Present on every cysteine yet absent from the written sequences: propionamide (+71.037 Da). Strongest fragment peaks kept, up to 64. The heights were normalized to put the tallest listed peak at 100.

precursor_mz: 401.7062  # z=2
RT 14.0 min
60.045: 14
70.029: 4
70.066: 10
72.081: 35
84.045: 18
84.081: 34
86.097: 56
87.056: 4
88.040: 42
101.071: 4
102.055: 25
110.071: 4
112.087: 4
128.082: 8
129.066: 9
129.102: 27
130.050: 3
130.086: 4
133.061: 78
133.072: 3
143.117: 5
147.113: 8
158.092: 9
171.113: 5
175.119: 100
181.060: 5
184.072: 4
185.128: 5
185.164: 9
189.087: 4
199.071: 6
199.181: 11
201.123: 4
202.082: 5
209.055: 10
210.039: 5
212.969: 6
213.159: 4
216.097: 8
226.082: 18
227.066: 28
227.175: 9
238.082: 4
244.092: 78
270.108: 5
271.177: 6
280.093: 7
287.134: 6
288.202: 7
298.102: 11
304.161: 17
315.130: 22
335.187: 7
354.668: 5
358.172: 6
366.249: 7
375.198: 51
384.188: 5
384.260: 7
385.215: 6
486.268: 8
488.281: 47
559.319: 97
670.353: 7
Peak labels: 175.119 [y1], 304.161 [y2], 375.198 [y3], 488.281 [y4], 559.319 [y5], 244.092 [b2], 315.130 [b3], 158.092 [y1-NH3], 358.172 [y3-NH3], 670.353 [y6-NH3], 335.187 [y6-H2O++], 226.082 [b2-H2O], 227.066 [b2-NH3], 298.102 [b3-NH3], 88.040 [a1], 216.097 [a2], 287.134 [a3], 185.128 [int(AL)], 84.045 [imm(E-H2O)], 86.097 [imm(L/I)], 101.071 [imm(Q)], 102.055 [imm(E)], 112.087 [imm(R-NH3)]
Likeliest peptide: DQALAER
Match confidence: 0.99
Chemical formula: C32H55N11O13
Calculated mass: 801.3981 Da
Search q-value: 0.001
Precursor neutral mass: 801.398 Da

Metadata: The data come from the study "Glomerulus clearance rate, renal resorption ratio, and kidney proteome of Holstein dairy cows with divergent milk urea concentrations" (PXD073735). Origin (species): Bos taurus. Recorded for this sample: strain: German Holstein; material: kidney cortex and medulla; medium: total mixed ration, 15% crude protein. The digestion used trypsin. Which instrument? Q Exactive HF.